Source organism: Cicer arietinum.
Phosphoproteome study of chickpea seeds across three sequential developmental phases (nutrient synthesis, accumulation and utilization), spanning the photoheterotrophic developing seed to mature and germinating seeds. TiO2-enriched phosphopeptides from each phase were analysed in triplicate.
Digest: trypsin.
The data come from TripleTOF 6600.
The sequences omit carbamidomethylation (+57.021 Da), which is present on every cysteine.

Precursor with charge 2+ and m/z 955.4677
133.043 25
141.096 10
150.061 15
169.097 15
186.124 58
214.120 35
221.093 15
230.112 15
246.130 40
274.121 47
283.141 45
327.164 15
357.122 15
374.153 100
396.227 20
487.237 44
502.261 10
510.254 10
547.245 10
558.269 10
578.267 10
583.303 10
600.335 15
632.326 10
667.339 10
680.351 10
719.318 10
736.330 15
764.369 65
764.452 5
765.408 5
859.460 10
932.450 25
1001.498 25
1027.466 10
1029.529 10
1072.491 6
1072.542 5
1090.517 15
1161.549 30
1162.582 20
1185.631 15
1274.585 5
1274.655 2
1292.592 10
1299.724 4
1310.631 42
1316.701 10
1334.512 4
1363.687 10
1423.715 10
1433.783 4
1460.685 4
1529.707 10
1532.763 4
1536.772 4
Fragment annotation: {"150.061": "y1 +M", "221.093": "y2 +A", "547.245": "y6", "1027.466": "y11", "1310.631": "y14 +PVS", "1423.715": "y15 +I", "1536.772": "y16 +I", "214.120": "b2 +NV", "374.153": "b3 +C", "487.237": "b4 +I", "1363.687": "b13", "1292.592": "y14-18", "357.122": "b3-17", "583.303": "b5-17", "680.351": "b6-17", "186.124": "a2", "283.141": "int NPA", "133.043": "imm. C(cam)"}
Suggested sequence: NVCIIPVSAHGTNPASAAM - 90%
Modifications: only the fixed ones
Mass error: +1.2 ppm
Explained intensity: 46%
Measured neutral mass: 1908.921 Da
Order not fixed by the main ion series: N1-V2, P6-S8, A9-N13, P14-A17